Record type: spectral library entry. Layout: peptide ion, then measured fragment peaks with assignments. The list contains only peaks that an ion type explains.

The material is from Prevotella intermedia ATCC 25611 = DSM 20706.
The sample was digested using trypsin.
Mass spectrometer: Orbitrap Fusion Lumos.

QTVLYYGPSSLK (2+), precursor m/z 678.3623
101.071 : 79 [a1]
129.102 : 98 [y1-H2O]
130.086 : 45 [y1-NH3]
136.075 : 76 [Imm-Y]
147.113 : 100 [y1]
212.103 : 60 [b2-H2O]
230.113 : 44 [b2]
260.197 : 37 [y2]
531.316 : 38 [y5]
588.335 : 88 [y6]
751.399 : 82 [y7]
914.461 : 78 [y8]
1027.546 : 42 [y9]
Probability correct: 99%

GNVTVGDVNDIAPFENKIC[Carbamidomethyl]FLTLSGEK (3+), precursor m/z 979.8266
120.080 : 17 [Imm-F]
129.102 : 27 [y1-H2O]
130.086 : 11 [y1-NH3]
147.113 : 18 [y1]
155.045 : 14 [b2-NH3]
172.072 : 100 [b2]
173.128 : 29 [int(VT-CO)]
183.113 : 14 [int(VT-H2O)]
201.123 : 43 [int(VT)]
229.118 : 15 [int(DI)]
230.077 : 18 [int(ND)]
243.145 : 21 [a3]
271.140 : 34 [b3]
272.124 : 17 [int(VGD)]
315.168 : 11 [y3-H2O]
329.146 : 18 [int(DVN)]
333.177 : 20 [y3]
343.161 : 19 [int(NDI)]
354.178 : 68 [b4-H2O]
355.161 : 20 [b4-NH3]
372.189 : 32 [b4]
374.172 : 13 [int(PFE)]
420.210 : 38 [y4]
453.246 : 25 [b5-H2O]
533.294 : 17 [y5]
616.310 : 16 [int(PFENK)]
634.342 : 25 [y6]
729.397 : 13 [int(PFENKI)]
747.425 : 13 [y7]
891.961 : 44 [y15++]
894.496 : 17 [y8]
927.480 : 30 [y16++]
1054.527 : 52 [y9]
1167.609 : 22 [y10]
1234.118 : 26 [y22++]
1250.636 : 9 [b23-H2O++]
1283.645 : 10 [y23++]
1295.706 : 10 [y11]
1409.751 : 18 [y12]
1782.916 : 59 [y15]
1853.953 : 22 [y16]
Probability correct: 99%